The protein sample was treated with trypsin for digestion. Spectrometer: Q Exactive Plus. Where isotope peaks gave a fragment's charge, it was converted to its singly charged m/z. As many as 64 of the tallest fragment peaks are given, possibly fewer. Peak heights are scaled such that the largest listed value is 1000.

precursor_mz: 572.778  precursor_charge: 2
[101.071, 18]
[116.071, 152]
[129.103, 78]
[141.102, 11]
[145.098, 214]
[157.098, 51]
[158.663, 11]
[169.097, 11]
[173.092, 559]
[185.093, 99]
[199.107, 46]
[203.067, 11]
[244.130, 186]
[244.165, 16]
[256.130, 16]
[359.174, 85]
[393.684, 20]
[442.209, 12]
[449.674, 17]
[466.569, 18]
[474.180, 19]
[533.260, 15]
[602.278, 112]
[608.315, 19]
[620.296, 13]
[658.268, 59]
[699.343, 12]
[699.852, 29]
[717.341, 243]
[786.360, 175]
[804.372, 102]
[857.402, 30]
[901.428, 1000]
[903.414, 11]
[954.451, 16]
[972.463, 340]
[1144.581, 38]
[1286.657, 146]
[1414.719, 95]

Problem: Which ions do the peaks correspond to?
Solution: 116.071 (y1 +P), 244.165 (y2 +K), 533.260 (y5 +SSD), 620.296 (y6 +S), 717.341 (y7 +P), 359.174 (y7++), 804.372 (y8 +S), 901.428 (y9 +P), 972.463 (y10 +A), 173.092 (b2 +TA), 244.130 (b3 +A), 699.343 (b8), 786.360 (b9 +S), 602.278 (y6-H2O), 393.684 (y8-H2O++), 442.209 (y9-H2O++), 954.451 (y10-H2O), 145.098 (a2), 141.102 (internal-AP-CO), 157.098 (internal-PS-CO), 169.097 (internal-AP), 185.093 (internal-PS), 203.067 (internal-SD), 256.130 (internal-APS)

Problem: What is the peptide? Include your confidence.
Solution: TAAPSPSSSDKP [firm, 99%]

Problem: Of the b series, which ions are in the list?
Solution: b2, b3, b8 and b9.

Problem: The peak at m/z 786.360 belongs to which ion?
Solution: Peak at m/z 786.360, assigned b9: the first 9 residues (TAAPSPSSS), charge 1+.